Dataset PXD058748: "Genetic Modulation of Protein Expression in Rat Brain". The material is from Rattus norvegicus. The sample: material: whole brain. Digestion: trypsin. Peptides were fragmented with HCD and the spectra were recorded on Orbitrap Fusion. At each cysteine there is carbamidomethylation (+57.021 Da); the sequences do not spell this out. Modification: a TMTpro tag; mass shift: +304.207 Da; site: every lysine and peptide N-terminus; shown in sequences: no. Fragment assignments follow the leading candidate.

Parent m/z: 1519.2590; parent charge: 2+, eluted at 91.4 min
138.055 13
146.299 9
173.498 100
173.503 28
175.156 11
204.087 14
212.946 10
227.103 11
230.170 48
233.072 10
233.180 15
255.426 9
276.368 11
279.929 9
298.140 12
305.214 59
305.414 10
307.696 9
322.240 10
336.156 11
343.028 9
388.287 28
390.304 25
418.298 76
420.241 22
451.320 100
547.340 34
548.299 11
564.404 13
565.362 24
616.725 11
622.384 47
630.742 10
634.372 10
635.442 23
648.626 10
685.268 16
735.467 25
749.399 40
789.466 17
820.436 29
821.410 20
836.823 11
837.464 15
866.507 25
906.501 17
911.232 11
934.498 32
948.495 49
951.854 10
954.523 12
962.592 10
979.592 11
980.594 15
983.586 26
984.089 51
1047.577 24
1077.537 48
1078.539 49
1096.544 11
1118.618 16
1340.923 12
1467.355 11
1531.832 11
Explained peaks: 451.320 y1 | 418.298 b1 | 305.214 cleaved tag | 1078.539 b7 iso1 | 948.495 b6 | 1077.537 b7 | 622.384 y3 | 749.399 b4 | 547.340 b2 | 820.436 b5 | 390.304 a1 | 866.507 y5 | 735.467 y4 | 565.362 y2 | 685.268 int(PEDDLD) | 298.140 int(EPA) | 979.592 y6 | 634.372 b3
Putative peptide: IESDAQEPAEPEDDLDIMLGNK
Conf.: very high, 99%
Molecular formula: C117[13C]14H211N27[15N]4O48S | Monoisotopic mass: 3036.5095 Da | Share of listed intensity explained: 46% | Protein: Eukaryotic translation initiation factor 2 subunit 2 (Eif2s2, A6KI11) | Residues: 103-124 | Taxon: Rattus norvegicus | Measured neutral mass: 3036.503 Da | Order not fixed by the main ion series: P8-D16